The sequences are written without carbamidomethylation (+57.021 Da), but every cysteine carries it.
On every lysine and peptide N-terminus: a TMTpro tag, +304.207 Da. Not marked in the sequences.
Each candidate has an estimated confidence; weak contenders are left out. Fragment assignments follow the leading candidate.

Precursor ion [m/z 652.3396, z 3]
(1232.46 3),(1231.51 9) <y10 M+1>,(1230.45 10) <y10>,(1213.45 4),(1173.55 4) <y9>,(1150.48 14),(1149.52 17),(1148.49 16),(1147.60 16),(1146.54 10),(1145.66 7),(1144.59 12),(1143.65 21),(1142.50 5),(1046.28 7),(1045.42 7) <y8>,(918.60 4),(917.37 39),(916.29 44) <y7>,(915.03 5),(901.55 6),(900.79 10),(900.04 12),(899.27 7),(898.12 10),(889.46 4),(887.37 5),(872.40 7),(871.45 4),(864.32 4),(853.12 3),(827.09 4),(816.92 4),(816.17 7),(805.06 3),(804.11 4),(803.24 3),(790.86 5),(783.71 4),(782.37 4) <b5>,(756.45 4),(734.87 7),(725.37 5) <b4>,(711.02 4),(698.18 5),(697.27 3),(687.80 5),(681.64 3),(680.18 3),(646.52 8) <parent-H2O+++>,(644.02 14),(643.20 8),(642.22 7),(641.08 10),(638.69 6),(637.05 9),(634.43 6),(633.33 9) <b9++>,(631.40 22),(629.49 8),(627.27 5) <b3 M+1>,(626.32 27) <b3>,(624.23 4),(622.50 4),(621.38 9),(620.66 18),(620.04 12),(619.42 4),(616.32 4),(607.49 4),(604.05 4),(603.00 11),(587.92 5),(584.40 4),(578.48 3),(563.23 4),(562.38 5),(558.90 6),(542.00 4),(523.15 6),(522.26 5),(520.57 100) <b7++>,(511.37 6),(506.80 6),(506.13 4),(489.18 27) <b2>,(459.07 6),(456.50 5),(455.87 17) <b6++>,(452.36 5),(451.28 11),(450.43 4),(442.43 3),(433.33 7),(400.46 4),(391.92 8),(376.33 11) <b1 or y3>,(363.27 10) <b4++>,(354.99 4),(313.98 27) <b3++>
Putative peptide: AIHVGQEPEQWNSR (confidence 99%)
Calculated mass: 1953.9982 Da
Mass error: -0.6 ppm
Explained intensity: 35%
Bonds covered: 7 of 13
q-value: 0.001
Source protein: Cystathionine gamma-lyase (Cth, Q8VCN5)
Residues: 21-34
Taxon: Mus musculus
Precursor neutral mass: 1953.997 Da
Termini: one end was not made by the enzyme
Residues whose order the peaks leave open: A1-I2, P8-E9, Q10-R14

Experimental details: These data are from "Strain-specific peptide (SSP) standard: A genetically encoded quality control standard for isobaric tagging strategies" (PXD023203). Sampled organism(s): Mus musculus. Sample conditions: material: liver; mixed channels: liver from 8 mouse strains (129S1/SvImJ, A/J, C57BL/6J, CAST/EiJ, NOD/ShiLtJ, NZO/HlLtJ, PWK/PhJ, WSB/EiJ). Proteins were digested with trypsin. The instrument was Orbitrap Eclipse, and the fragmentation method was CID. Fragment m/z values are accurate only to about 0.5.